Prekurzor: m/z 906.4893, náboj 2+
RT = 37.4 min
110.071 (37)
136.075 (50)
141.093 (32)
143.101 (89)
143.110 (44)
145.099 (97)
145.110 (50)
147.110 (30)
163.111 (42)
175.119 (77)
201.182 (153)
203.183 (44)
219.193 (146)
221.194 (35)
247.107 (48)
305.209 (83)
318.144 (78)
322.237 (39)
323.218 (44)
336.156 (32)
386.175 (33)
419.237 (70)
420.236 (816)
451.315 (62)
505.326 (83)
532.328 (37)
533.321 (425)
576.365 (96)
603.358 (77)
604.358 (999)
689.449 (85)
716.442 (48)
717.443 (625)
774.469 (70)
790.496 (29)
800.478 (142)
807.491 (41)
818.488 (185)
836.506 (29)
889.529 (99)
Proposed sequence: YTALVQEELADQK[iTRAQ8plex]
How sure: outside chance
Observed mass: 1810.964 Da
Peaks accounted for: y1 = 451.32; b3 = 336.16; b2-H2O = 247.11; b3-H2O = 318.14; Y immonium = 136.08

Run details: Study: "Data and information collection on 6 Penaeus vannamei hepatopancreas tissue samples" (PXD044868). Sample organism: Penaeus vannamei. The sample: material: hepatopancreas; treatment: white spot syndrome virus infection; time: 12 h post infection. Digestion of the proteins employed trypsin. Instrument: Q Exactive HF.